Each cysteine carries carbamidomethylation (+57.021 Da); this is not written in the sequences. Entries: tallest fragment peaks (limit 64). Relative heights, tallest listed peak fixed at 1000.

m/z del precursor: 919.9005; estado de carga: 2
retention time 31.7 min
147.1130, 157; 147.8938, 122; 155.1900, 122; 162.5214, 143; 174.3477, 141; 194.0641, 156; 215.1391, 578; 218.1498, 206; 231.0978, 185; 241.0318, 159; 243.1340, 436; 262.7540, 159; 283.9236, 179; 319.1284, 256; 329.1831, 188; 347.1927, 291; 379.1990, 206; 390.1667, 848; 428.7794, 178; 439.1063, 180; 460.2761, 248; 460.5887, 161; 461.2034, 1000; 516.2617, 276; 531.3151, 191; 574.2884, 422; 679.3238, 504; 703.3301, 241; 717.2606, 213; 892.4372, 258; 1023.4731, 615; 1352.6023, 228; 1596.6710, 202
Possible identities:
1. IEEDDDVMNVYHTMK: very high, 99%
Modifications: none; Precursor error: +0.1 ppm; Matched intensity: 39%; Bond coverage: 9 of 14; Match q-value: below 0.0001; Species: Flavobacterium johnsoniae; Observed mass: 1837.786 Da; Order not shown by the fragments: I1-E2, E3-D4, N9-V10, T13-M14
Annotated peaks: y8 1023.47, a2 215.14, y5 679.32, b2 243.13, y4 516.26, y7 892.44, y11 1352.60, b6 717.26, y3 379.20, y13 1596.67, y1 147.11

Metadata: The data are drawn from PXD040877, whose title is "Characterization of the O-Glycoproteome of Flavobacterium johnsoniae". The biological material was derived from Flavobacterium johnsoniae UW101. The proteins underwent trypsin digestion. Instrument | Orbitrap Fusion Lumos.